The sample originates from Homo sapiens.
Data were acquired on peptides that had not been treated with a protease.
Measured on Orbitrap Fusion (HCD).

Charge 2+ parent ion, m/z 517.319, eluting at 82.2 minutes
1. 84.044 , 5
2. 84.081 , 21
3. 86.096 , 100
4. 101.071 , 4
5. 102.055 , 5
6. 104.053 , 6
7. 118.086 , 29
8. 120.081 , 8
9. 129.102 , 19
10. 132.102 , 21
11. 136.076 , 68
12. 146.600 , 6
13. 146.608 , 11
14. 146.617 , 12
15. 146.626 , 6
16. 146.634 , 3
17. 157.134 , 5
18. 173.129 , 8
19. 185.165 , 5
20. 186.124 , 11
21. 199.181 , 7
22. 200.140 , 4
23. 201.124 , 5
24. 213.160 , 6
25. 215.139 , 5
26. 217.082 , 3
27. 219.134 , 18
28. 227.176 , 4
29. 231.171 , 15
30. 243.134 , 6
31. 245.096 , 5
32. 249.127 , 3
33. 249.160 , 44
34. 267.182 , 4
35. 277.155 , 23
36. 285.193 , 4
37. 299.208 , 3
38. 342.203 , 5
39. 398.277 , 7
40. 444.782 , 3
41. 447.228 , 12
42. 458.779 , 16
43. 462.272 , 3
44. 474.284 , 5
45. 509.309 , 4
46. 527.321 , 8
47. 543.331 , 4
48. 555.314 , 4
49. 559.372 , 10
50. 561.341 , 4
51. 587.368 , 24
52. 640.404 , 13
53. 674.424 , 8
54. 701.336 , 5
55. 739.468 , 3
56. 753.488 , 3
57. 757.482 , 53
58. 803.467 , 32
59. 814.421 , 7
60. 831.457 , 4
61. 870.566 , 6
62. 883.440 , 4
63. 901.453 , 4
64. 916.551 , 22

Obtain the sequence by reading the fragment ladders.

The neutral mass calculated from the precursor m/z 517.319 and charge 2+ is 1032.623 Da.

For the y series, read from the C-terminus and start from water plus a proton (19.018):
y1 118.086: +99.068 = V
y2 231.171: +113.085 = L/I
y ion 757.482: +526.311 = a stretch of undetermined residues
y ion 870.566: +113.084 = L/I
What is left from the last y ion to MH+: 163.06 = Y

Series: b; read from: N-terminus; start: a proton (1.007):
b2 277.155: +276.148 = maybe L/I + Y; order not shown
b4 462.272: +185.117 = maybe G + K; order not shown
b5 561.341: +99.069 = V
b6 674.424: +113.083 = L/I
b7 803.467: +129.043 = E
b8 916.551: +113.084 = L/I
Interval from the last b ion to the full peptide (MH+ less H2O): 99.07 = V

Combined: YL[185.117]VLELV. These steps give only the mass of each gap. Read L as L or I.

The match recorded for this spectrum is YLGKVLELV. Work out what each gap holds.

GK accounts for the 185.117 gap (calc. 185.116).
Calculated mass 1032.622 Da; observed 1032.623 Da.

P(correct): 99%
Annotated peaks: immonium L/I (86.096) | immonium Y (136.076) | y7 (757.482) | a2 (249.160) | b7 (803.467) | y1 (118.086) | b2 (277.155) | b8 (916.551) | immonium K-NH3 (84.081) | b8++ (458.779) | y2 (231.171) | internal-GK (186.124) | b6 (674.424) | internal-LGKV (398.277) | y8 (870.566) | internal-LE (243.134) | y2-H2O (213.160) | immonium E-H2O (84.044) | internal-LE-CO (215.139) | y3-H2O (342.203) | immonium E (102.055) | internal-GKV (285.193) | b5-H2O (543.331) | b5 (561.341) | internal-LGK (299.208) | b4 (462.272) | y7-H2O (739.468)